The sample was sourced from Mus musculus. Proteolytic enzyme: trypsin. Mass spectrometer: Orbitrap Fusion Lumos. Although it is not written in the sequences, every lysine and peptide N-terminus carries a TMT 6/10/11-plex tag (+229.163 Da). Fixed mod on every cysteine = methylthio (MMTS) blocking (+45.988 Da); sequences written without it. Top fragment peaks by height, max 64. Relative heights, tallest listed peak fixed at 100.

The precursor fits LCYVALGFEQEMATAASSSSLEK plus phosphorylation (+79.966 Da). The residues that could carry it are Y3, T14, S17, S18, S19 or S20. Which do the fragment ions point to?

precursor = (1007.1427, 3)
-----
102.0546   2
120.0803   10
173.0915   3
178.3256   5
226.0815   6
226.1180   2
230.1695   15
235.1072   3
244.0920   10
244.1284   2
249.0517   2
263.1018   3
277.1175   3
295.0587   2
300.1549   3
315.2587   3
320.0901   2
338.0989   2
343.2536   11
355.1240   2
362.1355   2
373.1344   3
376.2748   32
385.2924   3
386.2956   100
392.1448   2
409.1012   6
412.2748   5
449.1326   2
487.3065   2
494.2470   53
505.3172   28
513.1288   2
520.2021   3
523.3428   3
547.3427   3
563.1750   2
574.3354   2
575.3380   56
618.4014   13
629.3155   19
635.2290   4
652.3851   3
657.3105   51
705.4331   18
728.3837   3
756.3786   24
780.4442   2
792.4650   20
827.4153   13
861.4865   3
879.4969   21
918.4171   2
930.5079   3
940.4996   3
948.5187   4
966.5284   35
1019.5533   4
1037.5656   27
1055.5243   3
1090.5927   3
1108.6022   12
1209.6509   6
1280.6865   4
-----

Putting the modification on Y3 matches y10 at 1209.6509 and y11 at 1280.6865; putting it on T14 does not. A fit to y7 at 966.5284, y8 at 1037.5656 and y9 at 1108.6022 is obtained with Y3 and not with S17. y6 at 879.4969, y7 at 966.5284 and y8 at 1037.5656 can be explained by Y3 but not by S18. The modification resides on Y3; written in full, LCY[Phospho]VALGFEQEMATAASSSSLEK.

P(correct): 99%
Assigned peaks: E immonium at 102.0546, F immonium at 120.0803, int(ATA-18) at 226.1180, intact tag at 230.1695, int(ATA) at 244.1284, a1 at 315.2587, b1 at 343.2536, y1 at 376.2748, y2-18 at 487.3065, y2 at 505.3172, y3 at 618.4014, y4 at 705.4331, y5 at 792.4650, y6-18 at 861.4865, y6 at 879.4969, y7-18 at 948.5187, y7 at 966.5284, y8-18 at 1019.5533, y8 at 1037.5656, y9-18 at 1090.5927, y9 at 1108.6022, y10 at 1209.6509, y11 at 1280.6865